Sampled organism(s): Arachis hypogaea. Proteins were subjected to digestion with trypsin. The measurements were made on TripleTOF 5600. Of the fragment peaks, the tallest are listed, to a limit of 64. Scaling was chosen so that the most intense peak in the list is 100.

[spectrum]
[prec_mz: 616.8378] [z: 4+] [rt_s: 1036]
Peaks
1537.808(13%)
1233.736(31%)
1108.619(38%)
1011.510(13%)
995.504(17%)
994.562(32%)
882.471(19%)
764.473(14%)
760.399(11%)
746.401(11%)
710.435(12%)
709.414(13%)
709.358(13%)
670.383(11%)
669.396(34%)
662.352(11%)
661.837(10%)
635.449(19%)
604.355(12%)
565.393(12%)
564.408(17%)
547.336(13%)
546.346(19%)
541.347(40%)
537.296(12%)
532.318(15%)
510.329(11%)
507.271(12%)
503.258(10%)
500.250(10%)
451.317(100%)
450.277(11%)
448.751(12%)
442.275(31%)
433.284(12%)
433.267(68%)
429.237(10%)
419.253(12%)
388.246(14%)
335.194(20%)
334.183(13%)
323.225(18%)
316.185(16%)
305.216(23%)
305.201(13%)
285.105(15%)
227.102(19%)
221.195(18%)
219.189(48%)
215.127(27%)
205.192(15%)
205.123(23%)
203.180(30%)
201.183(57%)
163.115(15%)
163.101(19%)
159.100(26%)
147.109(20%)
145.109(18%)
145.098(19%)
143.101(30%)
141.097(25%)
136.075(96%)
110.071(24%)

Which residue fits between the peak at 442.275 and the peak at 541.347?
The observed gap, 99.072, agrees with the residue mass of valine (V), 99.068.

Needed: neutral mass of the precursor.
The value is 2463.322 Da, the product of (m/z − 1.00728) and 4.

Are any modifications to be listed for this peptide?
Yes, modified as follows: an iTRAQ 8-plex tag on the N-terminus and an iTRAQ 8-plex tag on K16.

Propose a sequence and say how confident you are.
- (itraq8)-HVQPEVNVDQSYEALK(itraq8) (99%)

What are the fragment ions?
[(451.317, "y1"), (136.075, "immonium Y"), (541.347, "b2"), (1108.619, "b7"), (669.396, "b3"), (994.562, "b6"), (442.275, "b1"), (110.071, "immonium H"), (305.216, "whole tag"), (635.449, "y3"), (564.408, "y2"), (764.473, "y4"), (1537.808, "b11"), (604.355, "b8++"), (760.399, "b11-H2O++")]

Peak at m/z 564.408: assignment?
m/z 564.408 = y2; the last 2 residues (LK), charge 1+.